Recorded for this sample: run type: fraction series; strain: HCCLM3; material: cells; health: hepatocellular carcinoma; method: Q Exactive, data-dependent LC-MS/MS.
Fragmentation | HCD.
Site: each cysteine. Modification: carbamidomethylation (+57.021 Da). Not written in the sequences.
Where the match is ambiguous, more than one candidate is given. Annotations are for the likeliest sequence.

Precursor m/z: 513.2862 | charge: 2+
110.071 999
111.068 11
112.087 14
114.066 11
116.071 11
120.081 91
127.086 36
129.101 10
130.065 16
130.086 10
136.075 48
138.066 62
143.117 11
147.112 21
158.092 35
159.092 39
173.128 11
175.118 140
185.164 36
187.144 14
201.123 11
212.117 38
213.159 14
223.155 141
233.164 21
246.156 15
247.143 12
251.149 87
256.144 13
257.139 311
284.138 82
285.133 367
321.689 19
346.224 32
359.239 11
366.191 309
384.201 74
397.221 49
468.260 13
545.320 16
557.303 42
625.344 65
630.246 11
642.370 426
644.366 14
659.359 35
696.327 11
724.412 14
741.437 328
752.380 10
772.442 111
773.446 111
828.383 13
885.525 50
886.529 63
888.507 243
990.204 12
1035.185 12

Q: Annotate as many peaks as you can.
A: 110.071 (imm H) | 112.087 (imm R-NH3) | 120.081 (imm F) | 158.092 (y1-NH3) | 159.092 (imm W) | 175.118 (y1) | 246.156 (y2) | 247.143 (FV internal) | 256.144 (PW-CO internal) | 257.139 (a2) | 284.138 (PW internal) | 285.133 (b2) | 321.689 (y5(2+)) | 359.239 (y3) | 366.191 (b3-H2O) | 384.201 (b3) | 397.221 (PWL internal) | 468.260 (PWLA internal) | 545.320 (y4) | 625.344 (y5-NH3) | 642.370 (y5) | 724.412 (y6-NH3) | 741.437 (y6) | 888.507 (y7)

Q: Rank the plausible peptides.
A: HFVPWLAR 99%

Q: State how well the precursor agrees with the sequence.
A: Computed m/z 513.2876, giving -2.7 ppm error.

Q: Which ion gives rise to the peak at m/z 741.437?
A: The peak at m/z 741.437 belongs to y6, i.e. the last 6 residues (VPWLAR), charge 1+.

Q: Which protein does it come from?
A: Large ribosomal subunit protein mL37 (MRPL37, Q9BZE1), residues 65 to 72.

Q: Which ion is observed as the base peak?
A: m/z 110.071, ion imm H, the immonium ion of histidine.